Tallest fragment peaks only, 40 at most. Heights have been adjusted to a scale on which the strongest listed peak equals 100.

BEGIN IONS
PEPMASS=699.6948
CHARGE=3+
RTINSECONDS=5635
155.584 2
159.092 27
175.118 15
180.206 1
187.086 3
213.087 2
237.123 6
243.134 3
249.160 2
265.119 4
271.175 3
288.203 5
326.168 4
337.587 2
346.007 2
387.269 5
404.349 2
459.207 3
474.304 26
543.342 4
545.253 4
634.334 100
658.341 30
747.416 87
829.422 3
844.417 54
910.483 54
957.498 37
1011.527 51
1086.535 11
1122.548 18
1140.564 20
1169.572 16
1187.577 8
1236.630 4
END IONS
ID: KATDELWLETYLC[Carbamidomethyl]SVLR
Confidence: 0.99
Molecular formula: C94H149N23O29S
Calculated monoisotopic mass: 2096.0612 Da
Error: +0.6 ppm
Explained intensity: 96%
Cleavages seen: 12 of 16
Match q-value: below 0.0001
Protein match: Uncharacterized protein (SMACR_01089, A0A8S8ZFK4)
Organism: Sordaria macrospora
Measured neutral mass: 2096.063 Da
Fragment ions: {"159.092": "W immonium", "175.118": "y1", "237.123": "int(TY-CO)", "243.134": "int(EL)", "265.119": "int(TY)", "271.175": "y2-NH3", "288.203": "y2", "387.269": "y3", "459.207": "int(TDEL)", "474.304": "y4", "545.253": "b5", "634.334": "y5", "658.341": "b6", "747.416": "y6", "844.417": "b7", "910.483": "y7", "957.498": "b8", "1011.527": "y8", "1086.535": "b9", "1122.548": "y9-H2O", "1140.564": "y9", "1169.572": "b10-H2O", "1187.577": "b10", "1236.630": "y10-NH3"}

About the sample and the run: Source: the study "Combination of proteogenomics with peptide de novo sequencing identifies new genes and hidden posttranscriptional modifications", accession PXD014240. The sample was sourced from Sordaria macrospora. Recorded for this sample: strain: R19027 (wild type); genotype: wild type; genome: PRJNA391581; material: mycelium; time: 7 days; medium: BMM liquid medium; method: trypsin digestion, pH 8. Cleavage enzyme: trypsin.